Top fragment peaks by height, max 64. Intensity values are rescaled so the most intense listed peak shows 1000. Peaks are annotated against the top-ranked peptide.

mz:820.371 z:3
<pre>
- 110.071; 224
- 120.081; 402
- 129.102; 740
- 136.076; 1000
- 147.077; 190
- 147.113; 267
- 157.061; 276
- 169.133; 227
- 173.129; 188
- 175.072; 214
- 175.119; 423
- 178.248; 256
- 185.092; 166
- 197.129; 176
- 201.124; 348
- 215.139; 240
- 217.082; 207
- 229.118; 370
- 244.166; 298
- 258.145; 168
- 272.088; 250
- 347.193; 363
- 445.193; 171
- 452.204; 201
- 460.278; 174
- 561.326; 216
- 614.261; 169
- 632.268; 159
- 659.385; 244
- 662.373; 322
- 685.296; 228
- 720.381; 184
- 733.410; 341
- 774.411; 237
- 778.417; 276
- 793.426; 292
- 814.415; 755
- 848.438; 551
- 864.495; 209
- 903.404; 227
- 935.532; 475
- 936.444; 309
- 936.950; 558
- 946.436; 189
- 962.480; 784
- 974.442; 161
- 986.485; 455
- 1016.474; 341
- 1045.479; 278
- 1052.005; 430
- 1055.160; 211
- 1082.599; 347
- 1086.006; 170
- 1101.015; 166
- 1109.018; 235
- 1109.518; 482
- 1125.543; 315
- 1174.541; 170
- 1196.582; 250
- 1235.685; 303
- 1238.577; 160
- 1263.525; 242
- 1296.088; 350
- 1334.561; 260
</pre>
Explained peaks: y1 +K = 147.113 | y3 +AE = 347.193 | y4 +I = 460.278 | y5 +T = 561.326 | y6 +T = 662.373 | y7 +A = 733.410 | y8 +D = 848.438 | y9 +N = 962.480 | y10 +Y = 1125.543 | y11 +A = 1196.582 | b2 +SS = 175.072 | b12 = 1263.525 | b12++ = 632.268 | b13 +A = 1334.561 | y1-H2O = 129.102 | y2-H2O = 258.145 | b2-H2O = 157.061 | b3-H2O = 272.088 | a2 = 147.077 | int. PSEYH = 614.261 | int. PSEYHA = 685.296 | Imm-H = 110.071 | Imm-F = 120.081 | Imm-Y = 136.076
Candidate peptides:
1) SSDPSEYHAFAAAYNDATTIAEK: almost certain, 99%
Modifications: none
Chemical formula: C107H155N27O40
Cleavage: one end was not made by the enzyme
Residues whose order the peaks leave open: D3-A12, A21-E22

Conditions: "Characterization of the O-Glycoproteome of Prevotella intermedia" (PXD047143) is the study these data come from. The sample under study is from Prevotella intermedia ATCC 25611 = DSM 20706. Recorded for this sample: strain: ATCC 25611. Protease for the digest: trypsin. The mass spectrometer was Orbitrap Fusion Lumos.